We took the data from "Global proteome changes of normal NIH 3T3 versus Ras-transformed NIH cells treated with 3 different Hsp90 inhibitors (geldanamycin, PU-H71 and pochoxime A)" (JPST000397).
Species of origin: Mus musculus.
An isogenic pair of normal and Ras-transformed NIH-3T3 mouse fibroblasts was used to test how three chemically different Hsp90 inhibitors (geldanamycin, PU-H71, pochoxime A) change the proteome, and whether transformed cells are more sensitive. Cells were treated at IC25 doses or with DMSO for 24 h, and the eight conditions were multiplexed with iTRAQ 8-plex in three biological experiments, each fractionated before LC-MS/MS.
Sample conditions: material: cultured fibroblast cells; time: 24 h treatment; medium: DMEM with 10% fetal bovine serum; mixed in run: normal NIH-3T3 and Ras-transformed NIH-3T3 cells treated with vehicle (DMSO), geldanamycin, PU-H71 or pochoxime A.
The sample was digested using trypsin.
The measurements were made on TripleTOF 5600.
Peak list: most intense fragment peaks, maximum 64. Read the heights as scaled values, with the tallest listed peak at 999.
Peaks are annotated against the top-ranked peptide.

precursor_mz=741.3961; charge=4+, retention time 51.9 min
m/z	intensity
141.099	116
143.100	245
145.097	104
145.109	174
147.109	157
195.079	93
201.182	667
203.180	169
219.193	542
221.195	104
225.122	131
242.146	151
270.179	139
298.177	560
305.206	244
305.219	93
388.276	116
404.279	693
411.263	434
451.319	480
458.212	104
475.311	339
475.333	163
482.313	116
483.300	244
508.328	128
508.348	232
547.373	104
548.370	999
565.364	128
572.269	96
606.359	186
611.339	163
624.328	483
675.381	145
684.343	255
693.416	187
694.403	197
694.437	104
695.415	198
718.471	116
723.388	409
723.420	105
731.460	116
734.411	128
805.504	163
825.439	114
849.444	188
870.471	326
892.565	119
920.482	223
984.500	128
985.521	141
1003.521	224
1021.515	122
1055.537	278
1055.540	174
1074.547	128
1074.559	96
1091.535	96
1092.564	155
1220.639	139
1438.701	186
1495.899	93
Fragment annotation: y1 at 451.319; y2 at 548.370; y4 at 718.471; y5 at 805.504; b1 at 404.279; b2 at 475.311; b3 at 606.359; b4 at 734.411; b5 at 849.444; b6 at 920.482; b7 at 1021.515; b8 at 1092.564; b9 at 1220.639; b11 at 1438.701; b7-H2O at 1003.521; b8-H2O at 1074.559
Best hit: [iTRAQ8plex]-VAMQDATAQM[Oxidation]AMLQFISSGLPK[iTRAQ8plex]
Reliability: 85%
Close rivals: [iTRAQ8plex]-VAMQDATAQMAM[Oxidation]LQFISSGLPK[iTRAQ8plex], probability 10%
Positional isomers that this scan does not fully resolve.
Calculated monoisotopic mass: 2961.5587 Da
Mass error: -1.2 ppm
Matched intensity: 32%
Backbone bonds with an ion: 14 of 21
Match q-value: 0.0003
Protein match: Aconitate hydratase, mitochondrial (Aco2, Q99KI0)
Protein's organism: Mus musculus
Order not fixed by the main ion series: M10-A11, M12-S17, G19-L20